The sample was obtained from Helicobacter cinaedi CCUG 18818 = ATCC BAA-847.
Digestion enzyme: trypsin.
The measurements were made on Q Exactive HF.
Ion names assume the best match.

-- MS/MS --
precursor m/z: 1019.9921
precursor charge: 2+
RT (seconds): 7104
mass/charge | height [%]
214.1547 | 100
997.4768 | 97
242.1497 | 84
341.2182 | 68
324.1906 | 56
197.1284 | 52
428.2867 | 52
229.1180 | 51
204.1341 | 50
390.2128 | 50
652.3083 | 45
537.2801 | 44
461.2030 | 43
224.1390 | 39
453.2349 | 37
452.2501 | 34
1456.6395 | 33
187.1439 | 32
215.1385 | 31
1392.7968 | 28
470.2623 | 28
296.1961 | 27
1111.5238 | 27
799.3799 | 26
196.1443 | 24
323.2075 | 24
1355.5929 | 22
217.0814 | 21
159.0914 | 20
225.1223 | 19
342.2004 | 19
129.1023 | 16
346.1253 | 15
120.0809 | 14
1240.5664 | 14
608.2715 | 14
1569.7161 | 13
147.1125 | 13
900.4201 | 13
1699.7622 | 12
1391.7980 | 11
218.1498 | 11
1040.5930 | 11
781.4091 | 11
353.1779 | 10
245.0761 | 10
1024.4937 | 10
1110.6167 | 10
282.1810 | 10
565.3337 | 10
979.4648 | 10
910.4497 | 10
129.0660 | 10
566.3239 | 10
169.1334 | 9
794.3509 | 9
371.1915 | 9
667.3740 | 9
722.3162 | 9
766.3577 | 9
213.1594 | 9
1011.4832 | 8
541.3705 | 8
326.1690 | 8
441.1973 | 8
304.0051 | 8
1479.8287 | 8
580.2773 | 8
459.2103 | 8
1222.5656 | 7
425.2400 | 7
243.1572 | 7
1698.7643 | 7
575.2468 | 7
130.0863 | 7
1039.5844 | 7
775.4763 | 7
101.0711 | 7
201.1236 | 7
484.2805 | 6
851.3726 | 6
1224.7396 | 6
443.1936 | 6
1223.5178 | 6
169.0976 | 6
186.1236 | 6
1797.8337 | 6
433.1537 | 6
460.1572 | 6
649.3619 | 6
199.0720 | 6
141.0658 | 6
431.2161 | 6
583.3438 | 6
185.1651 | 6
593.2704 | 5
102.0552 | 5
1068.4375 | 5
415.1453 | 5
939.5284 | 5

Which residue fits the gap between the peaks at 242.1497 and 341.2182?
The gap comes to 99.0685. The residue that fits is valine (V), residue mass 99.0684.

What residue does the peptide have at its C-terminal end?
That is lysine (K).

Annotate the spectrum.
y(1) +K at 147.11; y(2) +G at 204.13; y(3) +W at 390.21; y(4) +F at 537.28; y(5) +D at 652.31; y(6) +F at 799.38; y(7) +T at 900.42; y(8) +P at 997.48; y(9) +N at 1111.52; y(10) +E at 1240.57; y(11) +D at 1355.59; y(12) +T at 1456.64; y(13) +L at 1569.72; y(14) +E at 1698.76; y(15) +V at 1797.83; b(2) +QL at 242.15; b(3) +V at 341.22; b(4) +E at 470.26; b(5) +L at 583.34; y(1)-H2O at 129.10; y(1)-NH3 at 130.09; y(2)-H2O at 186.12; y(8)-H2O at 979.46; b(2)-H2O at 224.14; b(2)-NH3 at 225.12; b(3)-H2O at 323.21; b(3)-NH3 at 324.19; b(4)-H2O at 452.25; b(4)-NH3 at 453.23; b(5)-H2O at 565.33; b(5)-NH3 at 566.32; b(7)-H2O at 781.41; b(8)-H2O at 910.45; b(9)-H2O at 1024.49; a(1) at 101.07; a(2) at 214.15; parent-NH3++ at 1011.48; LV-CO internal at 185.17; LT-CO internal at 187.14; LT-H2O internal at 197.13; TD-H2O internal at 199.07; VE-CO internal at 201.12; LV internal at 213.16; LT internal at 215.14; TD internal at 217.08; VE internal at 229.12; DE internal at 245.08; LVE internal at 342.20; TDE internal at 346.13; ELTD internal at 459.21; PTFD internal at 461.20; PTFDF internal at 608.27; PTFDFW internal at 794.35; immonium E at 102.06; immonium F at 120.08; immonium W at 159.09; y(14) iso1 at 1699.76

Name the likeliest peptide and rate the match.
QLVELTDENPTFDFWGK
Conf.: 0.99
Competing matches: none

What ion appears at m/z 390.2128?
Peak at m/z 390.2128, assigned y(3): the last 3 residues (WGK), charge 1+.

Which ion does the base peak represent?
The identity of the m/z 214.1547 peak is a(2): the first 2 residues (QL), charge 1+, minus CO.

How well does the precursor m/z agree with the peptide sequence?
Theoretical m/z = 1019.9915, thus error = +0.6 ppm.